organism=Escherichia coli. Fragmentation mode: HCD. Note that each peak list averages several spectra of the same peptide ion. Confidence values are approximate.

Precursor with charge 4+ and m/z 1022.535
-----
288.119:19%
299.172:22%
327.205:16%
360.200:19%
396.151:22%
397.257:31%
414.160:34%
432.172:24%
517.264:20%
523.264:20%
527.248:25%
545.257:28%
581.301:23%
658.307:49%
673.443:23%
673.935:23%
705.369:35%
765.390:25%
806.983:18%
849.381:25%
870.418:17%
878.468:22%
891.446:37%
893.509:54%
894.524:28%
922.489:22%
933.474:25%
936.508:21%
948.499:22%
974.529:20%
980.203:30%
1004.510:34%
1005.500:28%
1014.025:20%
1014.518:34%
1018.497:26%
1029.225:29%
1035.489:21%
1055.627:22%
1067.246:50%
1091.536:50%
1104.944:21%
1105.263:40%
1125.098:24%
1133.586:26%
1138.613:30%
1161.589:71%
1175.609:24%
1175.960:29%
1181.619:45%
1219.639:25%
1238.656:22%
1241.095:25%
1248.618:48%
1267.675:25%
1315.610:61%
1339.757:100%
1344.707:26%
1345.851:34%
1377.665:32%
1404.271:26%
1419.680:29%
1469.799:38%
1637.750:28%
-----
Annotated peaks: 397.257 is y3, 1345.851 is y12, 673.443 is y12++, 1339.757 is y24++, 893.509 is y24+++, 1404.271 is y25++, 936.508 is y25+++, 1469.799 is y26++, 980.203 is y26+++, 1029.225 is y27+++, 1067.246 is y28+++, 1104.944 is y29+++, 1138.613 is y30+++, 1181.619 is y31+++, 288.119 is b3, 432.172 is b5, 545.257 is b6, 414.160 is b5-H2O, 527.248 is b6-H2O, 870.418 is b9-H2O, 517.264 is a6, 673.935 is y12++ 13C, 1105.263 is y29+++ 13C
Candidate peptides:
#1 DTASGIETLNFMEPQSAADLIRDEHPQIIATILVHLK - 0.90
PTMs: none; Matched intensity: 39%; Bond coverage: 12 of 36; Organism: Escherichia coli